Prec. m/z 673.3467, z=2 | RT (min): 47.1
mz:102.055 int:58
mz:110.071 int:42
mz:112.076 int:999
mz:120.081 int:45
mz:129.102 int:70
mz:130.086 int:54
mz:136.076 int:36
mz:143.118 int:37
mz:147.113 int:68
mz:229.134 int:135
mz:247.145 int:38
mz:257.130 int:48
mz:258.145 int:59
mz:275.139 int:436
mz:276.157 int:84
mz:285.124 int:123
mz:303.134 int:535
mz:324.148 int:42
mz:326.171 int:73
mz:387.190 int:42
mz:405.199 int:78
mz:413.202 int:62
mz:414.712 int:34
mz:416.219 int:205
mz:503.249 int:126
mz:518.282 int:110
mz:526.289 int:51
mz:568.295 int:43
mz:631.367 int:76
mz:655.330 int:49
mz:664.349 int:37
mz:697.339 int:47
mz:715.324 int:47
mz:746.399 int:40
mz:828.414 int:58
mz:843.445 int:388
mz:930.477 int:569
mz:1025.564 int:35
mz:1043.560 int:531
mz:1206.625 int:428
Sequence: (ac)-PYLSPDILEEK
Probability correct: 0.99
Other contenders: none
Molecular formula: C62H96N12O21
Precursor error: -1.8 ppm
Intensity explained: 91%
Bonds covered: 10 of 10
From protein: Atlastin-3 (ATL3, Q6DD88)
Order not shown by the fragments: none
Peaks accounted for: immonium E 102.055, a1+ 112.076, y1-H2O+ 129.102, y1-NH3+ 130.086, immonium Y 136.076, y1+ 147.113, y2-H2O+ 258.145, a2+ 275.139, y2+ 276.157, b2-H2O+ 285.124, b2+ 303.134, PDI internal 326.171, y3-H2O+ 387.190, y3+ 405.199, LSPD internal 413.202, b3+ 416.219, b4+ 503.249, y4+ 518.282, PDILE internal 568.295, y5+ 631.367, precursor-H2O++ 664.349, PDILEE internal 697.339, b6+ 715.324, y6+ 746.399, b7+ 828.414, y7+ 843.445, y8+ 930.477, y9+ 1043.560, y10+ 1206.625

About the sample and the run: The sample under study is from Homo sapiens. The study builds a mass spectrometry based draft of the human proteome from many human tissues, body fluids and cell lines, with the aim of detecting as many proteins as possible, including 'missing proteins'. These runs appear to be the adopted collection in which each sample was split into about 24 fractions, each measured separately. Proteolysis: trypsin. Fragmentation = HCD.